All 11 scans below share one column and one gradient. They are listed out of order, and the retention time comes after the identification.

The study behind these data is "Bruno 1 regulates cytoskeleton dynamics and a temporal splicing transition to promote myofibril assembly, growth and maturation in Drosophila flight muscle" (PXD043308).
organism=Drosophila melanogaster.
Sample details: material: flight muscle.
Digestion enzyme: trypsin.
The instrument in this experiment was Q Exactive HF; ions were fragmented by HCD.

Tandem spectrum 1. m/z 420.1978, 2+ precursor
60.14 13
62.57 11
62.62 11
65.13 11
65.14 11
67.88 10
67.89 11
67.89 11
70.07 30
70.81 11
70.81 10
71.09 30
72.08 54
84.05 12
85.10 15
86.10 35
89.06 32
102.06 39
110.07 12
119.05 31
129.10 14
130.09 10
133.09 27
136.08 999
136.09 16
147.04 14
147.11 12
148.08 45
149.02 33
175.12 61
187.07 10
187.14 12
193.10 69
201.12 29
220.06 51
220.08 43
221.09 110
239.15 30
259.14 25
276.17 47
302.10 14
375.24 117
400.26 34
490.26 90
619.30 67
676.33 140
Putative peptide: YGEDVTR
Confidence: 0.99
Matched peaks: 72.08 [immonium V], 84.05 [immonium E-H2O], 102.06 [immonium E], 136.08 [immonium Y], 175.12 [y1], 187.07 [internal GE], 193.10 [a2], 201.12 [internal VT], 221.09 [b2], 259.14 [y2-NH3], 276.17 [y2], 302.10 [internal GED], 375.24 [y3], 490.26 [y4], 619.30 [y5], 676.33 [y6]
RT: 25.5 min

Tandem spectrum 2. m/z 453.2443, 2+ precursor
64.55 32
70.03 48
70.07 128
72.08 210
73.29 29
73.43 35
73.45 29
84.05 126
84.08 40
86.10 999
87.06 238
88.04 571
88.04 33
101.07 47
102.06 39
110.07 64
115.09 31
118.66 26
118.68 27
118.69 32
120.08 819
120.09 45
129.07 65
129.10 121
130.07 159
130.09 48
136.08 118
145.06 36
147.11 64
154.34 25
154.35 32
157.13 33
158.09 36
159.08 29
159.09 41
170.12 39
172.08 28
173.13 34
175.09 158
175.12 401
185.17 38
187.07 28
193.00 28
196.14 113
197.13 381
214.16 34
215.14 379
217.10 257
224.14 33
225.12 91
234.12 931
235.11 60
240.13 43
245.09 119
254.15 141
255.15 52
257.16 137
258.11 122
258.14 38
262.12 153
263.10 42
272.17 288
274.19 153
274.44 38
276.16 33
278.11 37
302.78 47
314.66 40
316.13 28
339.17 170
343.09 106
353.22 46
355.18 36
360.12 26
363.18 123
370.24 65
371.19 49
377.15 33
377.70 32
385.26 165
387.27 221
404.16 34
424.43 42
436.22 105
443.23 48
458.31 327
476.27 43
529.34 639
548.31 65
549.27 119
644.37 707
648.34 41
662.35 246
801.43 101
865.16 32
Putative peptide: NFDAAIVR
Confidence: 0.99
Matched peaks: 72.08 [immonium V], 86.10 [immonium L/I], 87.06 [a1], 88.04 [immonium D], 120.08 [immonium F], 158.09 [y1-NH3], 159.08 [internal DA-CO], 175.12 [y1], 187.07 [internal DA], 234.12 [a2], 235.11 [internal FD-CO], 245.09 [b2-NH3], 257.16 [y2-NH3], 258.11 [internal DAA], 262.12 [b2], 263.10 [internal FD], 274.19 [y2], 360.12 [b3-NH3], 370.24 [y3-NH3], 371.19 [internal DAAI], 377.15 [b3], 387.27 [y3], 458.31 [y4], 529.34 [y5], 644.37 [y6]
RT: 43.0 min

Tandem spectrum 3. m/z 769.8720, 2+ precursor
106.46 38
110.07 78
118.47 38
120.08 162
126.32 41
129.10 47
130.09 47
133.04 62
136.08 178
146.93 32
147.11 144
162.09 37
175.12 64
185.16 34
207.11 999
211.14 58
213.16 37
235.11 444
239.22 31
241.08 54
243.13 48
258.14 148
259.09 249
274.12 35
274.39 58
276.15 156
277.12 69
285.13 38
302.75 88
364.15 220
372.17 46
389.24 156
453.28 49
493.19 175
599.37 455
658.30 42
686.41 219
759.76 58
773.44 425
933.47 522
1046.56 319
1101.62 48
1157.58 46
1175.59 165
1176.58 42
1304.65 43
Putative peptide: SFEELC(+57.02)SSPIIEK
Confidence: 0.99
Matched peaks: 120.08 [immonium F], 129.10 [y1-H2O], 130.09 [y1-NH3], 133.04 [immonium C(cam)], 147.11 [y1], 207.11 [a2], 211.14 [internal PI], 235.11 [b2], 241.08 [internal EE-H2O], 243.13 [internal EL], 258.14 [y2-H2O], 259.09 [internal EE], 276.15 [y2], 277.12 [internal FE], 364.15 [b3], 372.17 [internal EEL], 389.24 [y3], 493.19 [b4], 599.37 [y5], 686.41 [y6], 773.44 [y7], 933.47 [y8], 1046.56 [y9], 1157.58 [y10-H2O], 1175.59 [y10], 1304.65 [y11]
RT: 53.8 min

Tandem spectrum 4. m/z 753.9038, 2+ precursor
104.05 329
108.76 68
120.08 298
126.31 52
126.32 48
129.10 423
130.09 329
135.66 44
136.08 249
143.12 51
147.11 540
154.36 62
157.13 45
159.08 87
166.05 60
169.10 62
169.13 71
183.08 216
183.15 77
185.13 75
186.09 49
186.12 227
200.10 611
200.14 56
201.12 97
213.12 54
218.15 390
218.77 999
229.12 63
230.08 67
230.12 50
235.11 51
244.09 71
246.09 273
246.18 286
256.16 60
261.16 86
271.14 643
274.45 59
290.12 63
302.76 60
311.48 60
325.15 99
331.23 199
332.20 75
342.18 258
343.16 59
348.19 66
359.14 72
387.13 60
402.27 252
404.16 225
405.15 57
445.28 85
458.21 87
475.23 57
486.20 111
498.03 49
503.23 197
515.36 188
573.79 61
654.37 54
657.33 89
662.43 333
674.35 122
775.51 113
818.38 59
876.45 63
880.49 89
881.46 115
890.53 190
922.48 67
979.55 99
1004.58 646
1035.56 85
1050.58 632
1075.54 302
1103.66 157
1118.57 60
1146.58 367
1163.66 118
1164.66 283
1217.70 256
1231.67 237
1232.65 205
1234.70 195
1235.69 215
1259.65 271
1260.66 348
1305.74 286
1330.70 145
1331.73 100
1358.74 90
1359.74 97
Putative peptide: TGMNVNDIFLAIAK
Confidence: 0.99
Matched peaks: 104.05 [immonium M], 120.08 [immonium F], 129.10 [y1-H2O], 130.09 [y1-NH3], 147.11 [y1], 159.08 [b2], 200.14 [y2-H2O], 201.12 [y2-NH3], 218.15 [y2], 256.16 [internal AIA], 290.12 [b3], 331.23 [y3], 332.20 [internal FLA], 343.16 [internal NDI], 387.13 [b4-NH3], 402.27 [y4], 404.16 [b4], 475.23 [a5], 486.20 [b5-NH3], 503.23 [b5], 515.36 [y5], 662.43 [y6], 775.51 [y7], 890.53 [y8], 1004.58 [y9], 1103.66 [y10], 1217.70 [y11], 1330.70 [y12-H2O]
RT: 73.8 min

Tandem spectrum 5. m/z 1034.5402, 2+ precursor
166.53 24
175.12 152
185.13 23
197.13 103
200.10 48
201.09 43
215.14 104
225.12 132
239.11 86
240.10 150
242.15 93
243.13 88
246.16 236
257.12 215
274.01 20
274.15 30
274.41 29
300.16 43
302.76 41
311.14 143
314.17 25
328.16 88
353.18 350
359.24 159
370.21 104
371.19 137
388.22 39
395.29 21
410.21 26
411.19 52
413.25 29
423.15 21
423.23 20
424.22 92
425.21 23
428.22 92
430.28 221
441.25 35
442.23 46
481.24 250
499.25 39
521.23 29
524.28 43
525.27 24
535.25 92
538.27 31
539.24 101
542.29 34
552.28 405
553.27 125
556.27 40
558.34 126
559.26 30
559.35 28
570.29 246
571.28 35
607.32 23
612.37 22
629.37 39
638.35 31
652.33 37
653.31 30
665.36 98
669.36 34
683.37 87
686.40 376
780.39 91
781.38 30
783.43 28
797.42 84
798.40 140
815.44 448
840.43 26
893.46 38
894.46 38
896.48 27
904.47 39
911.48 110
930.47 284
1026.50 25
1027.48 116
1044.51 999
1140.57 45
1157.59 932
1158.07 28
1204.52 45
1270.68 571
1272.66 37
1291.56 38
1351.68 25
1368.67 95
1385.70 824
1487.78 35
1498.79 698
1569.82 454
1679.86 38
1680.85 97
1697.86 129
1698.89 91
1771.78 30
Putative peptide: ELQQALDLLNDEGAQALAR
Confidence: 0.99
Matched peaks: 175.12 [y1], 185.13 [internal AL], 200.10 [internal QA], 215.14 [a2], 225.12 [b2-H2O], 242.15 [internal LQ], 243.13 [b2], 246.16 [y2], 257.12 [internal QQ], 300.16 [internal ALD], 328.16 [internal QQA], 353.18 [b3-H2O], 359.24 [y3], 370.21 [internal LQQ], 371.19 [b3], 428.22 [internal QALD], 430.28 [y4], 441.25 [internal LQQA], 481.24 [b4-H2O], 499.25 [b4], 542.29 [a5], 552.28 [b5-H2O], 558.34 [y5], 570.29 [b5], 629.37 [y6], 665.36 [b6-H2O], 683.37 [b6], 686.40 [y7], 780.39 [b7-H2O], 781.38 [b7-NH3], 797.42 [y8-H2O], 798.40 [b7], 815.44 [y8], 894.46 [b8-NH3], 904.47 [y17-H2O++], 911.48 [b8], 930.47 [y9], 1026.50 [y10-H2O], 1027.48 [y10-NH3], 1044.51 [y10], 1140.57 [y11-NH3], 1157.59 [y11], 1270.68 [y12], 1368.67 [y13-NH3], 1385.70 [y13], 1498.79 [y14], 1569.82 [y15], 1679.86 [y16-H2O], 1680.85 [y16-NH3]
RT: 69.8 min

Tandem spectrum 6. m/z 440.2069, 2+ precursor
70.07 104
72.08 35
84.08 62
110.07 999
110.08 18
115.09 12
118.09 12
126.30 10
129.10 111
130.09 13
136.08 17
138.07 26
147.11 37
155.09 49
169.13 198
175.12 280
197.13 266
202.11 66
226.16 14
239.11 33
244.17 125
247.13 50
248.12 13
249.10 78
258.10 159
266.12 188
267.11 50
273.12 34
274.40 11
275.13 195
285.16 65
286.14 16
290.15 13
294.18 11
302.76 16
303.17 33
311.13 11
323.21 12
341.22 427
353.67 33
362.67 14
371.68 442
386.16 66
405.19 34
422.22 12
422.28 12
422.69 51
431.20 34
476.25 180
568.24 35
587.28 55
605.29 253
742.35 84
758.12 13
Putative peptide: HHESVDR
Confidence: 0.99
Matched peaks: 72.08 [immonium V], 110.07 [immonium H], 175.12 [y1], 239.11 [internal HE-CO], 247.13 [a2], 249.10 [internal HE-H2O], 267.11 [internal HE], 273.12 [y2-NH3], 275.13 [b2], 290.15 [y2], 362.67 [y6-H2O++], 371.68 [y6++], 386.16 [b3-H2O], 431.20 [p-H2O++], 476.25 [y4], 587.28 [y5-H2O], 605.29 [y5], 742.35 [y6]
RT: 13.8 min

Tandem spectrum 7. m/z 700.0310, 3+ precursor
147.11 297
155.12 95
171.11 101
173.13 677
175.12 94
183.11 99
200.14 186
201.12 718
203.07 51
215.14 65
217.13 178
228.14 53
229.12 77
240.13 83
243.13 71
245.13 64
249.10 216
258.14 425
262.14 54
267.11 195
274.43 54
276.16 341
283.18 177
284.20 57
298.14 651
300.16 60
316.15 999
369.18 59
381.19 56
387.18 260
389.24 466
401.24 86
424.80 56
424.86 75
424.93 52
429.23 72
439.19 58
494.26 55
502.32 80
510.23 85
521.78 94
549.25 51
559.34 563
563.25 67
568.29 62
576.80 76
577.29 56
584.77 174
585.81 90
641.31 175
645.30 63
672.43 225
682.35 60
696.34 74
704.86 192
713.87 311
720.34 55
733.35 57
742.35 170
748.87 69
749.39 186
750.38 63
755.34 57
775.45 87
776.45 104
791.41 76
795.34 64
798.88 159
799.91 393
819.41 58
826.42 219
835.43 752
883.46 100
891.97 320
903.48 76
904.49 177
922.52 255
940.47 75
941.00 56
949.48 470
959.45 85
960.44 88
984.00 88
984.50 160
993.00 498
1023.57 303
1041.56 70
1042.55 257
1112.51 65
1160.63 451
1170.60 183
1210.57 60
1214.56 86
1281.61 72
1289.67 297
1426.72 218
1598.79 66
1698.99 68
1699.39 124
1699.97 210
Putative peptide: LSDLATAHEHTSYIGLLEK
Confidence: 0.99
Matched peaks: 147.11 [y1], 171.11 [internal IG], 173.13 [a2], 183.11 [b2-H2O], 201.12 [b2], 203.07 [internal SD], 215.14 [internal LE-CO], 229.12 [internal DL], 243.13 [internal LE], 249.10 [internal HE-H2O], 258.14 [y2-H2O], 267.11 [internal HE], 276.16 [y2], 284.20 [internal IGL], 298.14 [b3-H2O], 300.16 [internal DLA], 316.15 [b3], 387.18 [internal SDLA], 389.24 [y3], 401.24 [a4], 429.23 [b4], 439.19 [internal TAHE], 502.32 [y4], 559.34 [y5], 672.43 [y6], 704.86 [y12-H2O++], 713.87 [y12++], 749.39 [y13++], 791.41 [b8-H2O], 798.88 [b15++], 799.91 [y14++], 826.42 [y15-H2O++], 835.43 [y15++], 883.46 [y16-NH3++], 891.97 [y16++], 922.52 [y8], 949.48 [y17++], 984.00 [y18-H2O++], 984.50 [y18-H2O++ iso1], 993.00 [y18++], 1023.57 [y9], 1160.63 [y10], 1289.67 [y11], 1426.72 [y12]
RT: 52.2 min

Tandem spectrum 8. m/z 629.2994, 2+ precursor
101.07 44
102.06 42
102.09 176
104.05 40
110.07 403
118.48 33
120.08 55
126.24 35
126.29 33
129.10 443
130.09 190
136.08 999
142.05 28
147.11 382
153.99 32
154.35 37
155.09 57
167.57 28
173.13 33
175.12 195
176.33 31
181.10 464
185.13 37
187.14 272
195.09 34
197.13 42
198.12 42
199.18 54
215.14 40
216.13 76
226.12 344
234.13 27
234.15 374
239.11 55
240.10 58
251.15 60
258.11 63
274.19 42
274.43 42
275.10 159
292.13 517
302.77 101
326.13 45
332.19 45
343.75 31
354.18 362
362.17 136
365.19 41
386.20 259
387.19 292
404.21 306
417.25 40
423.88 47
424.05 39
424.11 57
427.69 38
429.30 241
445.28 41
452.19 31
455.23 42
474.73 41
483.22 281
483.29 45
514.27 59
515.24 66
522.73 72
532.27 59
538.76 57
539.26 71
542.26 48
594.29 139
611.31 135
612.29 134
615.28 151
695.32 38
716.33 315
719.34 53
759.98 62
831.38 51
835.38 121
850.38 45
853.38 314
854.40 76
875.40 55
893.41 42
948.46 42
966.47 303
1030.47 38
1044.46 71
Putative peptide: YQLHTSYMSK
Confidence: 0.99
Matched peaks: 101.07 [immonium Q], 104.05 [immonium M], 110.07 [immonium H], 129.10 [y1-H2O], 130.09 [y1-NH3], 136.08 [immonium Y], 147.11 [y1], 216.13 [y2-H2O], 234.15 [y2], 239.11 [internal HT], 251.15 [internal LH], 275.10 [b2-NH3], 292.13 [b2], 365.19 [y3], 474.73 [y8-H2O++], 538.76 [y9-H2O++], 539.26 [y9-NH3++], 615.28 [y5], 716.33 [y6], 835.38 [y7-H2O], 853.38 [y7], 875.40 [b7-H2O], 893.41 [b7], 948.46 [y8-H2O], 966.47 [y8]
RT: 37.7 min

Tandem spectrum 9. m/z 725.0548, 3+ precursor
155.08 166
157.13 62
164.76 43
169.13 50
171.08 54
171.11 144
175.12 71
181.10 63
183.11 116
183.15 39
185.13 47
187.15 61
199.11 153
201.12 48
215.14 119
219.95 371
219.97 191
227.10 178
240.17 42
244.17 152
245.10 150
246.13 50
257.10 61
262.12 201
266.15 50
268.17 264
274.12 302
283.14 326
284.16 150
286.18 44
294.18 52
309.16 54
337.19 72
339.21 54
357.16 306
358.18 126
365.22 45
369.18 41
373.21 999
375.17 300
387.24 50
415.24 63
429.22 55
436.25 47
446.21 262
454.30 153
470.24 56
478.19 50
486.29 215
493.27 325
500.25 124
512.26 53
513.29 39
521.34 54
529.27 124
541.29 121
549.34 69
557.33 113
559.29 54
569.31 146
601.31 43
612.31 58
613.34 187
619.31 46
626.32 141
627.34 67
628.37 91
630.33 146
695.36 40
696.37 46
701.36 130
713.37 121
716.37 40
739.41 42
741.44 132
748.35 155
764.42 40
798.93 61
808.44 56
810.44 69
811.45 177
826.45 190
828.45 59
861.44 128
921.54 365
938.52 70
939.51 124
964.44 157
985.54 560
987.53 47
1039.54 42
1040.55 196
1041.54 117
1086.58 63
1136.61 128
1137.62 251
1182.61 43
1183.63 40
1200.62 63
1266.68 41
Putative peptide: IC(+57.02)TIAPGLFNTPM(+15.99)LAALPEK
Confidence: 0.99
Matched peaks: 246.13 [a2], 268.17 [internal PGL], 274.12 [b2], 286.18 [internal TIA], 339.21 [internal IAPG], 357.16 [b3-H2O], 373.21 [y3], 375.17 [b3], 415.24 [internal PGLF], 429.22 [internal PM(+15.99)LA], 446.21 [internal C(+57.02)TIA], 470.24 [b4-H2O], 486.29 [y4], 493.27 [y9++], 500.25 [internal PM(+15.99)LAA], 529.27 [internal PGLFN], 541.29 [b5-H2O], 557.33 [y5], 559.29 [b5], 613.34 [internal PM(+15.99)LAAL], 628.37 [y6], 630.33 [internal PGLFNT], 695.36 [b7-H2O], 713.37 [b7], 741.44 [y7], 798.93 [y15-H2O++], 808.44 [b8-H2O], 826.45 [b8], 921.54 [y9-CH4SO], 985.54 [y9], 1086.58 [y10], 1182.61 [y11-H2O], 1200.62 [y11]
RT: 69.5 min

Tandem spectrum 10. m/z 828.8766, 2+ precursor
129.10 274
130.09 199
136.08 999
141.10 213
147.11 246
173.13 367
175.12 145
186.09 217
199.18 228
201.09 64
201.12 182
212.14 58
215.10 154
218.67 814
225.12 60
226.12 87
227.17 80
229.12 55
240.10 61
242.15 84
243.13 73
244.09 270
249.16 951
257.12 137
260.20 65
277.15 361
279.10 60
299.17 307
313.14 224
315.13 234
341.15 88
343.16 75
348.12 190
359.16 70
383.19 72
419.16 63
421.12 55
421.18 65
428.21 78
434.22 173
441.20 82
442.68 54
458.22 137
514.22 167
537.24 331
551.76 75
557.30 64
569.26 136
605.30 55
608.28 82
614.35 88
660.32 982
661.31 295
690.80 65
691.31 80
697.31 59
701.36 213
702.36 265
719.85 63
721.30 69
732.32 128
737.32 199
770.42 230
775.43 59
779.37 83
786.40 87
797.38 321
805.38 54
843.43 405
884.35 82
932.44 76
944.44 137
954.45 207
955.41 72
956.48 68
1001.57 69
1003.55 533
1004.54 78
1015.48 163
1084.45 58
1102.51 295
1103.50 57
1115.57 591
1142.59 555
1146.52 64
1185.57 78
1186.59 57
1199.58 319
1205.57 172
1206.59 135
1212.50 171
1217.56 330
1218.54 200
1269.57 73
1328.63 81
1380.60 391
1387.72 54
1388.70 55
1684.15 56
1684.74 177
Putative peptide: YLYDSAFHPETGEK
Confidence: 0.90
Matched peaks: 129.10 [y1-H2O], 130.09 [y1-NH3], 136.08 [immonium Y], 147.11 [y1], 249.16 [a2], 277.15 [b2], 434.22 [y4], 537.24 [b4-H2O], 551.76 [y10++], 660.32 [y6], 690.80 [y12++], 691.31 [b12++], 779.37 [y7-H2O], 797.38 [y7], 944.44 [y8], 1015.48 [y9], 1102.51 [y10], 1217.56 [y11], 1380.60 [y12]
RT: 47.3 min

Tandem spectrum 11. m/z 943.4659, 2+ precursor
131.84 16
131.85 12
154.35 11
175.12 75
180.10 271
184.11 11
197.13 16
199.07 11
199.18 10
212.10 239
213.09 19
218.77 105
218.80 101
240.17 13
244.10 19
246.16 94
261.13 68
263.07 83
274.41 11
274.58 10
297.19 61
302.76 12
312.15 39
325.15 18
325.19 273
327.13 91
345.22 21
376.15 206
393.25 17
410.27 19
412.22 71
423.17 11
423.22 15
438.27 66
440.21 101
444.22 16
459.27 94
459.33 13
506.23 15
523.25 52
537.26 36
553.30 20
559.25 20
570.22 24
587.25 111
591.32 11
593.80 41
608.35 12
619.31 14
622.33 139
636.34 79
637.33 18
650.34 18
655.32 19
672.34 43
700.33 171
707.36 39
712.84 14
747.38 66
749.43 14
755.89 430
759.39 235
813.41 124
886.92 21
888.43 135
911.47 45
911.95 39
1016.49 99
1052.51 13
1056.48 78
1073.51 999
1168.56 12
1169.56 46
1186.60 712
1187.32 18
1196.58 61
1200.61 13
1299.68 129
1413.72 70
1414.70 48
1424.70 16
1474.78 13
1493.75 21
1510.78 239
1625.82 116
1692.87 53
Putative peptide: IM(+15.99)DPNIIGQEHYNVAR
Confidence: 0.99
Matched peaks: 175.12 [y1], 184.11 [internal PN-CO], 197.13 [b2-CH4SO], 212.10 [internal PN], 213.09 [internal DP], 246.16 [y2], 261.13 [b2], 263.07 [internal M(+15.99)D], 312.15 [b3-CH4SO], 325.19 [internal PNI], 327.13 [internal DPN], 345.22 [y3], 376.15 [b3], 438.27 [internal PNII], 440.21 [internal DPNI], 459.27 [y4], 523.25 [b5-CH4SO], 537.26 [y9++], 559.25 [a5], 570.22 [b5-NH3], 587.25 [b5], 593.80 [y10++], 622.33 [y5], 636.34 [b6-CH4SO], 650.34 [y11++], 672.34 [a6], 700.33 [b6], 707.36 [y12++], 747.38 [y13-NH3++], 755.89 [y13++], 759.39 [y6], 813.41 [b7], 886.92 [y15++], 888.43 [y7], 911.47 [p-CH4SO++], 1016.49 [y8], 1056.48 [y9-NH3], 1073.51 [y9], 1169.56 [y10-NH3], 1186.60 [y10], 1200.61 [b11-CH4SO], 1299.68 [y11], 1413.72 [y12], 1493.75 [y13-NH3], 1510.78 [y13]
RT: 47.0 min